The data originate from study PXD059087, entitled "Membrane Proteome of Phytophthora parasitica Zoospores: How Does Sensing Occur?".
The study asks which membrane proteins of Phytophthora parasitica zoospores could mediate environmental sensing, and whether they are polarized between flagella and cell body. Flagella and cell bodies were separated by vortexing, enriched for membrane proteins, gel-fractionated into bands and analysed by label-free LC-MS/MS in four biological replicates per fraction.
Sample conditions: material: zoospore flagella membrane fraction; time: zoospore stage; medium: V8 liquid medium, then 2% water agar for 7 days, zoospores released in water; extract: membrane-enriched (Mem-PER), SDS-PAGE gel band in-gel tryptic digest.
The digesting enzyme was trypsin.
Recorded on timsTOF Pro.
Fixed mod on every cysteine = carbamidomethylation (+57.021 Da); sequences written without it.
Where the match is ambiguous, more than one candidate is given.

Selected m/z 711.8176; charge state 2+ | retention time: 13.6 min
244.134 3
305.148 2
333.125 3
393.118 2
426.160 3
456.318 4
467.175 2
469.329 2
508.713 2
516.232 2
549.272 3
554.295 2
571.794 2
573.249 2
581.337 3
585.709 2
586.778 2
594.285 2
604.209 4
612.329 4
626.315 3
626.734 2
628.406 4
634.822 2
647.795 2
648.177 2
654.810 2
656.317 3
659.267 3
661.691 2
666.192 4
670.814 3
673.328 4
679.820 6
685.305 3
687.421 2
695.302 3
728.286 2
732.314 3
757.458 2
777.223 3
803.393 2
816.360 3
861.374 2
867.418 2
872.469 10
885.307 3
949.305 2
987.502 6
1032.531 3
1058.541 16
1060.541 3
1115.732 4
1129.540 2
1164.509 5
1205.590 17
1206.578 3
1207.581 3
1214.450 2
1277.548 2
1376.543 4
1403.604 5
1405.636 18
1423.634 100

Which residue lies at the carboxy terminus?
That is lysine (K).

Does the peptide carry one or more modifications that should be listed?
Yes, it is modified: oxidation on M3.

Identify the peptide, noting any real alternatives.
- GCM[+15.9949]ADDEATPVIK 99%

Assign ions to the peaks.
  456.318 y(4)
  594.285 y(11)-H2O++
  628.406 y(6)
  648.177 b(6)-H2O
  666.192 b(6)
  679.820 p-CH4SO++
  757.458 y(7)
  777.223 b(7)-H2O
  872.469 y(8)
  949.305 b(9)-H2O
  987.502 y(9)
  1058.541 y(10)
  1205.590 y(11)